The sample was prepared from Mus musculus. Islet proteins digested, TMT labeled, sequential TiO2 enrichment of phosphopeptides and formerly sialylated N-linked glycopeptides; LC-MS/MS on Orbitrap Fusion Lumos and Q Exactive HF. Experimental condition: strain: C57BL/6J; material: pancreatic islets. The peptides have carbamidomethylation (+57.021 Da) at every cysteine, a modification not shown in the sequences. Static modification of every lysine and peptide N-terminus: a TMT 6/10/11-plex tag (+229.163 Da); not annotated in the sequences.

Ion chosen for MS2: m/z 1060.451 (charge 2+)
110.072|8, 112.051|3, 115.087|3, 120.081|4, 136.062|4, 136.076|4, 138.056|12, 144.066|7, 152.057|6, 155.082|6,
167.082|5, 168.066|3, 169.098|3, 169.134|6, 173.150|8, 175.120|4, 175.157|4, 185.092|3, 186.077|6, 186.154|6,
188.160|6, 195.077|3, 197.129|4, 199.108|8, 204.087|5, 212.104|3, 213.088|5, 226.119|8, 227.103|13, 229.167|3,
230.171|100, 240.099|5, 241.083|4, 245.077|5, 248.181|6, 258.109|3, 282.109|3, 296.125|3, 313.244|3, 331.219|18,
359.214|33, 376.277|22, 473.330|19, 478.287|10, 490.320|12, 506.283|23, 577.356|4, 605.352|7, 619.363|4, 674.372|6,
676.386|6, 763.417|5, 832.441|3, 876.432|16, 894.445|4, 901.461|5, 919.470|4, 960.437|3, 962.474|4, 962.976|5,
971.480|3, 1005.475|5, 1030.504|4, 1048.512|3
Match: EFVS[Phospho]SDESS[Phospho]SGENK
Posterior probability: 45%
Runners-up: EFVSS[Phospho]DESS[Phospho]SGENK (25%); EFVS[Phospho]SDES[Phospho]SSGENK (15%); EFVSS[Phospho]DES[Phospho]SSGENK (10%)
The doubt is over which residue is modified.
Protein: FACT complex subunit SSRP1 (Ssrp1, Q08943) | Residues: 664-677 | Organism: Mus musculus | Observed mass: 2118.887 Da
Fragment assignments (best match):
imm. F 120.08
intact tag 230.17
a1+ 331.22
b1+ 359.21
y1+ 376.28
a2+ 478.29
y2+ 490.32
b2+ 506.28
a3+ 577.36
b3+ 605.35
y3+ 619.36
b4-H3PO4+ 674.37
y4+ 676.39
y5+ 763.42
y6-H3PO4+ 832.44
b6-H3PO4+ 876.43
y7-H3PO4+ 919.47
b7-H3PO4+ 1005.48
y8-H3PO4+ 1048.51